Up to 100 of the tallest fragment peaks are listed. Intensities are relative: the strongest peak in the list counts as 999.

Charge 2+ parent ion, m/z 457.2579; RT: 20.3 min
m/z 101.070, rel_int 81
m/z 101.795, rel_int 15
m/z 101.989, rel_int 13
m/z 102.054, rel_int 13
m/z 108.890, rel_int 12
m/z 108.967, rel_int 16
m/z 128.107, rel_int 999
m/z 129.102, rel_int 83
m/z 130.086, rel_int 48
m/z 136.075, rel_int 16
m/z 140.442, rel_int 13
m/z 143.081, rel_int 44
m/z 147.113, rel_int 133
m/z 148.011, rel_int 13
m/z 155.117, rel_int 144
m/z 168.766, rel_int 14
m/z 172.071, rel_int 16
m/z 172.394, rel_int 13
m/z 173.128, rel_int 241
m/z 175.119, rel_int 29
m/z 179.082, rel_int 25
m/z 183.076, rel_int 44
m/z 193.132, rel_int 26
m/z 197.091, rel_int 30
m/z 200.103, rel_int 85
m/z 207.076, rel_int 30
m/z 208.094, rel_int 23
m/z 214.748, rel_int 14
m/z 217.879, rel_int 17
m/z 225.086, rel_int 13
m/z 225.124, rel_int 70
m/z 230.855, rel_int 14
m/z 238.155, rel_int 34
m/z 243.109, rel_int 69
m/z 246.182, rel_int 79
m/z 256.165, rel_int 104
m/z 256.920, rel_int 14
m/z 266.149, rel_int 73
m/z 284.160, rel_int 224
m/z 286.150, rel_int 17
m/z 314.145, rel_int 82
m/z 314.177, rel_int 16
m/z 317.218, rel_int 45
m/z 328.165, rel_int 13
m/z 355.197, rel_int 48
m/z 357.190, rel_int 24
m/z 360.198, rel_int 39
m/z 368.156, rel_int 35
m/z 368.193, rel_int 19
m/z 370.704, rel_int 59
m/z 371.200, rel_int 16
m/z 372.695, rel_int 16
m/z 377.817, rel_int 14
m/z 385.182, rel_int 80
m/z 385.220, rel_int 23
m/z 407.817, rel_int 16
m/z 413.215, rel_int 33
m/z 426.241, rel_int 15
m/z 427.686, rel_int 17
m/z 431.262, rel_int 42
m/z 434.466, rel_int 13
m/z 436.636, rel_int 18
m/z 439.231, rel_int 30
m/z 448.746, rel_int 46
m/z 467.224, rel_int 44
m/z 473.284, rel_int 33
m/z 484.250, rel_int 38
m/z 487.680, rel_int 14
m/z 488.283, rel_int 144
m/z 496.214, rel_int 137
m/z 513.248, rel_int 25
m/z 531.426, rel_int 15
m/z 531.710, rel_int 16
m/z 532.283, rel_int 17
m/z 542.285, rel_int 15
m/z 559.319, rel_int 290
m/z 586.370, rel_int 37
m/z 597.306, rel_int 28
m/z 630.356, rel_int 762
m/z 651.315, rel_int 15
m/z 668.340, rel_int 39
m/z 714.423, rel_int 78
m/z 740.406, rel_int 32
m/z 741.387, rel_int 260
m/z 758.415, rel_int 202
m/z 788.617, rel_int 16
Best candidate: (+42.01)-LQAAGNAVK (confidence 99%)
PTMs: acetylation on the N-terminus; Calculated monoisotopic mass: 912.5029 Da; Matched intensity: 67%; Backbone bonds with an ion: 8 of 8; Neutral mass: 912.501 Da
Peaks accounted for:
a1	128.107
y7	630.356
y6	559.319
y8-17	741.387
b2	284.160
y8	758.415
y5	488.283
y1	147.113
a2	256.165
int. QA	200.103
y1-18	129.102
int. AAGN	314.145
imm. Q	101.070
y2	246.182
b2-18	266.149
int. AGN	243.109
y1-17	130.086
b3	355.197
parent-17^2	448.746
y3	317.218
int. AA	143.081
y4	431.262
b7	668.340
y8-17^2	371.200
int. GN	172.071
b7-17	651.315

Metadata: Sampled organism(s): Homo sapiens. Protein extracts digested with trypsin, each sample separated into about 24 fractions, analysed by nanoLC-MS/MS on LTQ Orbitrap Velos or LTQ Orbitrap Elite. Proteins were subjected to digestion with trypsin. These are HCD spectra.